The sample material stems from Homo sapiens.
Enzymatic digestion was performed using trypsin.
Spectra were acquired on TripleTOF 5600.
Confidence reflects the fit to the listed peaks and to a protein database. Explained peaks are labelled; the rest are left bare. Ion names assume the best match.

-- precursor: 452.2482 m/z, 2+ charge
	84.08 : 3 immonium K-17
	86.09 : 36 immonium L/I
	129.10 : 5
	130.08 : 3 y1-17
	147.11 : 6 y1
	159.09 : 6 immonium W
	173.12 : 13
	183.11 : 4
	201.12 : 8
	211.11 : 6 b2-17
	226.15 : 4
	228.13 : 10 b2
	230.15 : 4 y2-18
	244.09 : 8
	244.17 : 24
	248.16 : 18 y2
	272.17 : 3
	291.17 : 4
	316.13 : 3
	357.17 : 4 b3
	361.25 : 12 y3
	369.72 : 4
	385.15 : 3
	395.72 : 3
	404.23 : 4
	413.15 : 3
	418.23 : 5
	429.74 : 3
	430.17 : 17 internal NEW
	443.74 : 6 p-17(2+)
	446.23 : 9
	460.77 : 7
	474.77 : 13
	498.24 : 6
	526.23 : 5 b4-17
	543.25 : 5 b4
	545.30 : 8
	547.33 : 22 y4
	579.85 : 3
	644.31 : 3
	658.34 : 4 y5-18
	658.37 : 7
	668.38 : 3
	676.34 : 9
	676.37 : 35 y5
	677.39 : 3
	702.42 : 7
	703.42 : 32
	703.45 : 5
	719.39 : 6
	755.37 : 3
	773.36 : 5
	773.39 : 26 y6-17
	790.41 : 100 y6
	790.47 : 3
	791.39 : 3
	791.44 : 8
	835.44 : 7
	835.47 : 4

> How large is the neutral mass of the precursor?
902.482 Da; that is (m/z − 1.00728) times 2.

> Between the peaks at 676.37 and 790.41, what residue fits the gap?
The spacing comes out at 114.04. That corresponds to asparagine (N), residue mass 114.04.

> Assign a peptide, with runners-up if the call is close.
INEWLTK
Match confidence: 99%

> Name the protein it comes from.
Caldesmon (CALD1, Q05682), residues 746 to 752.

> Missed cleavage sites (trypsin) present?
There are none.

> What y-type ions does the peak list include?
y1, y2, y3, y4, y5 and y6.

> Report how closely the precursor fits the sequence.
Calc. m/z 452.2504, error -4.8 ppm.